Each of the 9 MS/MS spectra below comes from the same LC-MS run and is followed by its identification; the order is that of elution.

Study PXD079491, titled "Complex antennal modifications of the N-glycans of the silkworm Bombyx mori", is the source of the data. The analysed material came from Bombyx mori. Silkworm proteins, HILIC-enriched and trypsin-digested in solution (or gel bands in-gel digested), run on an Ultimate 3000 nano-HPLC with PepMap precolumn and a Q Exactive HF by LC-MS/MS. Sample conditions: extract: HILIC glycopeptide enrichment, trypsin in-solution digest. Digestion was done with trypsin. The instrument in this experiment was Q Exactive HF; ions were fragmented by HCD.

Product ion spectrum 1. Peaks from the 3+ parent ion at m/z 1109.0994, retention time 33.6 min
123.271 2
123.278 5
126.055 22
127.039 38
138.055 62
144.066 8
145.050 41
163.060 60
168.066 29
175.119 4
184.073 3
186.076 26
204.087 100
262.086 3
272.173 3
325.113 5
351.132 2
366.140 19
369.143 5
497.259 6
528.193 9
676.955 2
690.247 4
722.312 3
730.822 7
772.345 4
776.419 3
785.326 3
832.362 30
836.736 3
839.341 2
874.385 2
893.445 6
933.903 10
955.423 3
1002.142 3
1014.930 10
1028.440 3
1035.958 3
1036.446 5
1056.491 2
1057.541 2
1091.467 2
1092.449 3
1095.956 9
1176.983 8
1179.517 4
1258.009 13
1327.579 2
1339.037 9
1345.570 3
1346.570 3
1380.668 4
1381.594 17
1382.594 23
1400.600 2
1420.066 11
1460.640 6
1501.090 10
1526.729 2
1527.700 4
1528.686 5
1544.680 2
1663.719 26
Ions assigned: 175.119 -> y(1); 497.259 -> y(4); 262.086 -> b(2); 138.055 -> oxonium HexNAc fragment; 144.066 -> oxonium HexNAc fragment; 168.066 -> oxonium HexNAc-2H2O; 186.076 -> oxonium HexNAc-H2O; 204.087 -> oxonium HexNAc; 366.140 -> oxonium HexHexNAc; 528.193 -> oxonium Hex2HexNAc; 676.955 -> Y3+++; 730.822 -> Y0++; 832.362 -> Y1++; 933.903 -> Y2++; 1014.930 -> Y3++; 1095.956 -> Y4++; 1176.983 -> Y5++; 1460.640 -> Y0; 1663.719 -> Y1
Proposed sequence: TC[Carbamidomethyl]IVN[Glycan:HexNAc2Hex9]C[Carbamidomethyl]TDGQHR
Certainty: fairly high
Other candidates: none
Chemical formula: C126H209N23O76S2
Precursor error: +3.8 ppm

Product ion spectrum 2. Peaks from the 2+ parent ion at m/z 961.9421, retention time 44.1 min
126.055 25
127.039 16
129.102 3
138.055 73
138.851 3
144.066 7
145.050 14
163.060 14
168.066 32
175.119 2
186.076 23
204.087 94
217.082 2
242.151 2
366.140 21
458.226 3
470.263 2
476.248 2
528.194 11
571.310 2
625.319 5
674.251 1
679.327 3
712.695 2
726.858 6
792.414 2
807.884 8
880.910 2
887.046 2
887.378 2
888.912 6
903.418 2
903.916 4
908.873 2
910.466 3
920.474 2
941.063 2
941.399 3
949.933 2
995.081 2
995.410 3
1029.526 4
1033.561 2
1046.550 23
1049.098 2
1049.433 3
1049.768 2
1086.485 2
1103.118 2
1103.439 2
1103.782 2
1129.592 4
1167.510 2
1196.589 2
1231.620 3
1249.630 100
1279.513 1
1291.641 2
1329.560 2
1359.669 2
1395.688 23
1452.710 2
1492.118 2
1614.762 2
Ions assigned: 476.248 -> y(4); 217.082 -> b(2); 458.226 -> b(4); 571.310 -> b(5); 129.102 -> y(1)-H2O; 138.055 -> oxonium HexNAc fragment; 144.066 -> oxonium HexNAc fragment; 168.066 -> oxonium HexNAc-2H2O; 186.076 -> oxonium HexNAc-H2O; 204.087 -> oxonium HexNAc; 366.140 -> oxonium HexHexNAc; 528.194 -> oxonium Hex2HexNAc; 625.319 -> Y1++; 726.858 -> Y2++; 807.884 -> Y3++; 888.912 -> Y4++; 1046.550 -> Y0; 1249.630 -> Y1; 1395.688 -> Y1+Fuc; 1452.710 -> Y2; 1614.762 -> Y3; 242.151 -> internal IQ
Proposed sequence: SEIQIN[Glycan:HexNAc2Hex2Fuc1]NTK
Certainty: fairly high
Other candidates: none
Chemical formula: C77H131N15O41
Precursor error: +3.6 ppm
Species: Bombyx mori

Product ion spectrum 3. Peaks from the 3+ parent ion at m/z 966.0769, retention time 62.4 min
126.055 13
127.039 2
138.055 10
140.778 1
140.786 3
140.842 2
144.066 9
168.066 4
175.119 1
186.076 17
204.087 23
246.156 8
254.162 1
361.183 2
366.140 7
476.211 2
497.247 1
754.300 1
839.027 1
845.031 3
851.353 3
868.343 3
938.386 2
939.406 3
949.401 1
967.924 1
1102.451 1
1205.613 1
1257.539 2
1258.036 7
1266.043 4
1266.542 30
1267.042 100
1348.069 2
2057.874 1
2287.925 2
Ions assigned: 175.119 -> y(1); 246.156 -> y(2); 361.183 -> y(3); 476.211 -> y(4); 754.300 -> y(6); 851.353 -> y(7); 938.386 -> y(8); 254.162 -> b(2); 497.247 -> b(4); 138.055 -> oxonium HexNAc fragment; 144.066 -> oxonium HexNAc fragment; 168.066 -> oxonium HexNAc-2H2O; 186.076 -> oxonium HexNAc-H2O; 204.087 -> oxonium HexNAc; 366.140 -> oxonium HexHexNAc; 1266.043 -> Y0++
Proposed sequence: RPENPYGSENQGTYSPYDDDAR, carrying O-linked sugar of composition HexNAc1Hex1 (+365.132 Da) at an undetermined site
Certainty: fairly high
Other candidates: none

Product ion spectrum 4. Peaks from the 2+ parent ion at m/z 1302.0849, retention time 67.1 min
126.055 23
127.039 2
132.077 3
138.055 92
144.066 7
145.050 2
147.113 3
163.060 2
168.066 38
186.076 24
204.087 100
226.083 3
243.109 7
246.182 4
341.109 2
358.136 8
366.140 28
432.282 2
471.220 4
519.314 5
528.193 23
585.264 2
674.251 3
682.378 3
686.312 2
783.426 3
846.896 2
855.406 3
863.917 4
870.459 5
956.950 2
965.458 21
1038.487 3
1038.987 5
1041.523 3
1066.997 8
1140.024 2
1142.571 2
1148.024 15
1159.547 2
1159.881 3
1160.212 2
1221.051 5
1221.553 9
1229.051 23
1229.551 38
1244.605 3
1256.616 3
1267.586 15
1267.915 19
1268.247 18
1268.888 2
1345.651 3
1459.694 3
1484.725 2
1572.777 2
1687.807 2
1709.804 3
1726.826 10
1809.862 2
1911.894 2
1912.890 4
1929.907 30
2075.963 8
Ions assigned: 147.113 -> y(1); 246.182 -> y(2); 432.282 -> y(4); 519.314 -> y(5); 682.378 -> y(6); 783.426 -> y(7); 870.459 -> y(8); 1041.523 -> y(10); 1142.571 -> y(11); 1256.616 -> y(12); 1484.725 -> y(14); 243.109 -> b(2); 358.136 -> b(3); 471.220 -> b(4); 585.264 -> b(5); 686.312 -> b(6); 226.083 -> b(2)-NH3; 341.109 -> b(3)-NH3; 138.055 -> oxonium HexNAc fragment; 144.066 -> oxonium HexNAc fragment; 168.066 -> oxonium HexNAc-2H2O; 186.076 -> oxonium HexNAc-H2O; 204.087 -> oxonium HexNAc; 366.140 -> oxonium HexHexNAc; 528.193 -> oxonium Hex2HexNAc; 863.917 -> Y0++; 965.458 -> Y1++; 1038.487 -> Y1+Fuc++; 1066.997 -> Y2++; 1140.024 -> Y2+Fuc++; 1148.024 -> Y3++; 1229.051 -> Y4++; 1726.826 -> Y0; 1929.907 -> Y1; 2075.963 -> Y1+Fuc; 1038.987 -> Y1+Fuc++ 13C; 1229.551 -> Y4++ 13C
Proposed sequence: NQDLNTGN[Glycan:HexNAc2Hex2Fuc1]STYSSVVK
Certainty: fairly high
Other candidates: none
Chemical formula: C105H171N23O53
Precursor error: +6.1 ppm
Species: Bombyx mori

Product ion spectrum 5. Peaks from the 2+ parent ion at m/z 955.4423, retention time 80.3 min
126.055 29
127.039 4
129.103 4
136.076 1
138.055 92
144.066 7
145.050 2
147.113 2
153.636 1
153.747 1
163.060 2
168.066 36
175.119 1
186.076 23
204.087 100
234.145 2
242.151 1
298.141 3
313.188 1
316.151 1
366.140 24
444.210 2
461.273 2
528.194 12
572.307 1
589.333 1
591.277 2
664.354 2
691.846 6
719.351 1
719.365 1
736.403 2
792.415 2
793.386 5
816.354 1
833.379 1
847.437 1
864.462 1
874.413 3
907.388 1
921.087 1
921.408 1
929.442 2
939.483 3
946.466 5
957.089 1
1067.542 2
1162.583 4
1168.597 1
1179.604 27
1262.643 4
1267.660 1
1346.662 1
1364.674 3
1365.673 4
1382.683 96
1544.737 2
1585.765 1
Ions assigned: 147.113 -> y(1); 234.145 -> y(2); 461.273 -> y(4); 589.333 -> y(5); 736.403 -> y(6); 864.462 -> y(7); 316.151 -> b(3); 444.210 -> b(4); 591.277 -> b(5); 833.379 -> b(7); 946.466 -> b(8); 129.103 -> y(1)-H2O; 572.307 -> y(5)-NH3; 847.437 -> y(7)-NH3; 298.141 -> b(3)-H2O; 816.354 -> b(7)-NH3; 929.442 -> b(8)-NH3; 138.055 -> oxonium HexNAc fragment; 144.066 -> oxonium HexNAc fragment; 168.066 -> oxonium HexNAc-2H2O; 186.076 -> oxonium HexNAc-H2O; 204.087 -> oxonium HexNAc; 366.140 -> oxonium HexHexNAc; 528.194 -> oxonium Hex2HexNAc; 691.846 -> Y1++; 793.386 -> Y2++; 874.413 -> Y3++; 1179.604 -> Y0; 1382.683 -> Y1; 1585.765 -> Y2; 242.151 -> internal IQ
Proposed sequence: DSIQFQN[Glycan:HexNAc2Hex2]LSK
Certainty: fairly high
Other candidates: none
Chemical formula: C79H128N16O38
Precursor error: +6.5 ppm

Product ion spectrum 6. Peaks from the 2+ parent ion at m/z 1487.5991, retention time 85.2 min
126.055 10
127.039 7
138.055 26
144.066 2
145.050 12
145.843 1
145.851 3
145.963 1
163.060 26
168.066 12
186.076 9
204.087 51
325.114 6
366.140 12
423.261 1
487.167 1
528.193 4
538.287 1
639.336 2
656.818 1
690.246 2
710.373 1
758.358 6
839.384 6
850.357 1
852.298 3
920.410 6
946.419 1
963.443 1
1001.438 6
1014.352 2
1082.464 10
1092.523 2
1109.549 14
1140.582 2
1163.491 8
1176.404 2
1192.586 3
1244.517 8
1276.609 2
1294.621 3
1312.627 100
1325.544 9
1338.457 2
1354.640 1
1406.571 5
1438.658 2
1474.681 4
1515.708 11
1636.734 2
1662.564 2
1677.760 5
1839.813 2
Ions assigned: 423.261 -> y(3); 538.287 -> y(4); 639.336 -> y(5); 710.373 -> y(6); 850.357 -> b(8); 963.443 -> b(9); 946.419 -> b(9)-NH3; 138.055 -> oxonium HexNAc fragment; 144.066 -> oxonium HexNAc fragment; 168.066 -> oxonium HexNAc-2H2O; 186.076 -> oxonium HexNAc-H2O; 204.087 -> oxonium HexNAc; 366.140 -> oxonium HexHexNAc; 528.193 -> oxonium Hex2HexNAc; 656.818 -> Y1++; 758.358 -> Y2++; 839.384 -> Y3++; 920.410 -> Y4++; 1001.438 -> Y5++; 1109.549 -> Y0; 1312.627 -> Y1; 1515.708 -> Y2; 1677.760 -> Y3; 1839.813 -> Y4
Proposed sequence: GDIN[Glycan:HexNAc2Hex9]ATDYLK
Certainty: fairly high
Other candidates: none
Chemical formula: C118H192N14O73
Precursor error: +3.2 ppm
Species: Bombyx mori

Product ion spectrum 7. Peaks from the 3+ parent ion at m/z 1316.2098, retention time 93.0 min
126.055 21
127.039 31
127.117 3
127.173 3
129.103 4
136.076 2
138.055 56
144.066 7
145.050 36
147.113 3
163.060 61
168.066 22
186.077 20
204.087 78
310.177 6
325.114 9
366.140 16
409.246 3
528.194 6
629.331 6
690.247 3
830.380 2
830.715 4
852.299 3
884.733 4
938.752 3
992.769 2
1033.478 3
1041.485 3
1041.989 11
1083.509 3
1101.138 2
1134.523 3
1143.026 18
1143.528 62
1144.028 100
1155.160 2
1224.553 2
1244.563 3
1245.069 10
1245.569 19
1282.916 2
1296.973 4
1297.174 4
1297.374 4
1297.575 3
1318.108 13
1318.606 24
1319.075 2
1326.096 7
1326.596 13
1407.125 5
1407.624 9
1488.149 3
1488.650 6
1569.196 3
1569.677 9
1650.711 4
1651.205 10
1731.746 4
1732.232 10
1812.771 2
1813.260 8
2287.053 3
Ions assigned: 147.113 -> y(1); 310.177 -> y(2); 409.246 -> y(3); 629.331 -> y(5); 129.103 -> y(1)-H2O; 138.055 -> oxonium HexNAc fragment; 144.066 -> oxonium HexNAc fragment; 168.066 -> oxonium HexNAc-2H2O; 186.077 -> oxonium HexNAc-H2O; 204.087 -> oxonium HexNAc; 366.140 -> oxonium HexHexNAc; 528.194 -> oxonium Hex2HexNAc; 1041.485 -> Y0++; 1143.026 -> Y1++; 1244.563 -> Y2++; 136.076 -> imm Y
Proposed sequence: KDTGNYGC[Carbamidomethyl]N[Glycan:HexNAc2Hex9]ATSAIGYVYK
Certainty: fairly high
Other candidates: none
Chemical formula: C160H252N26O86S
Precursor error: +5.3 ppm

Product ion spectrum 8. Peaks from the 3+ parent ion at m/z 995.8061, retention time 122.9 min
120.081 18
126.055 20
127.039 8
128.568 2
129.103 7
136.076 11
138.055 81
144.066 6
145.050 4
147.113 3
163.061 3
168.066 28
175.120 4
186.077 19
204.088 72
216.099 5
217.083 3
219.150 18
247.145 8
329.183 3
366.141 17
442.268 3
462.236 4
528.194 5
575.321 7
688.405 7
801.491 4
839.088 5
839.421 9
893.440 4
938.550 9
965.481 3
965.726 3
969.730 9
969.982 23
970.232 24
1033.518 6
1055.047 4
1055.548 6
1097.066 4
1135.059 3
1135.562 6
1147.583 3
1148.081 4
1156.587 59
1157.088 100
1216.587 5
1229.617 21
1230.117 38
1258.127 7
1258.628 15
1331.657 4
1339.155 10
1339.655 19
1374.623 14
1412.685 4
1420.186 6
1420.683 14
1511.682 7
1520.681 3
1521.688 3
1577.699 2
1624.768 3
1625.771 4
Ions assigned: 175.120 -> y(1); 247.145 -> b(2); 462.236 -> b(4); 575.321 -> b(5); 688.405 -> b(6); 801.491 -> b(7); 938.550 -> b(8); 219.150 -> a(2); 138.055 -> oxonium HexNAc fragment; 144.066 -> oxonium HexNAc fragment; 168.066 -> oxonium HexNAc-2H2O; 186.077 -> oxonium HexNAc-H2O; 204.088 -> oxonium HexNAc; 366.141 -> oxonium HexHexNAc; 528.194 -> oxonium Hex2HexNAc; 839.088 -> Y2+++; 1055.047 -> Y0++; 1156.587 -> Y1++; 1229.617 -> Y1+Fuc++; 1258.127 -> Y2++; 1339.155 -> Y3++; 1420.186 -> Y4++; 216.099 -> internal SQ; 329.183 -> internal SQI; 442.268 -> internal SQII; 120.081 -> imm F; 136.076 -> imm Y; 839.421 -> Y2+++ 13C; 1055.548 -> Y0++ 13C; 1157.088 -> Y1++ 13C; 1230.117 -> Y1+Fuc++ 13C; 1258.628 -> Y2++ 13C; 1339.655 -> Y3++ 13C; 1420.683 -> Y4++ 13C
Proposed sequence: FVSQIIIHPEYN[Glycan:HexNAc2Hex2Fuc1]ASTFSR
Certainty: fairly high
Other candidates: none
Chemical formula: C131H201N27O52
Precursor error: +1.7 ppm

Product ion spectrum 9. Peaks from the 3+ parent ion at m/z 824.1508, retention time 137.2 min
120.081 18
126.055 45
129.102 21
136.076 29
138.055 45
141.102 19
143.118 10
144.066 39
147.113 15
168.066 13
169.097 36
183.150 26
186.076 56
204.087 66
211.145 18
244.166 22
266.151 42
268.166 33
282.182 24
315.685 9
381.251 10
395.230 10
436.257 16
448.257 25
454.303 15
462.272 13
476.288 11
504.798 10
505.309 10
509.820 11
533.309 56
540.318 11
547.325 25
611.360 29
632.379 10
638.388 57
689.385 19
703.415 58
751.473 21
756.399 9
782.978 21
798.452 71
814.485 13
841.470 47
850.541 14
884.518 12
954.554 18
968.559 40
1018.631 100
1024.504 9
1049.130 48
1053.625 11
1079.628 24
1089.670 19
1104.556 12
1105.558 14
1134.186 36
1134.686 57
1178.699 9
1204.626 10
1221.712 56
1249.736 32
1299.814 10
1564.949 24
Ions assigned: 147.113 -> y(1); 244.166 -> y(2); 454.303 -> y(4); 638.388 -> y(6); 751.473 -> y(7); 850.541 -> y(8); 1018.631 -> y(10); 509.820 -> y(10)++; 1089.670 -> y(11); 1299.814 -> y(13); 1564.949 -> y(16); 782.978 -> y(16)++; 1049.130 -> y(22)++; 268.166 -> b(3); 436.257 -> b(5); 533.309 -> b(6); 632.379 -> b(7); 703.415 -> b(8); 968.559 -> b(11); 1178.699 -> b(13); 1249.736 -> b(14); 129.102 -> y(1)-H2O; 143.118 -> a(2); 138.055 -> oxonium HexNAc fragment; 144.066 -> oxonium HexNAc fragment; 168.066 -> oxonium HexNAc-2H2O; 186.076 -> oxonium HexNAc-H2O; 204.087 -> oxonium HexNAc; 1134.186 -> Y0++; 141.102 -> internal AP-CO; 169.097 -> internal AP; 183.150 -> internal PI-CO; 211.145 -> internal PI; 266.151 -> internal APP; 282.182 -> internal API; 381.251 -> internal PAVL; 395.230 -> internal LPSP; 462.272 -> internal PPAPV; 476.288 -> internal PPAPI; 547.325 -> internal PPAPIA; 1134.686 -> Y0++ 13C
Proposed sequence: VAPPAPVAPPAPIAPAVLPS[Glycan:O-HexNAc1]PLPK
Certainty: fairly high
Other candidates: none
Chemical formula: C118H192N26O31
Precursor error: +2.4 ppm
Species: Bombyx mori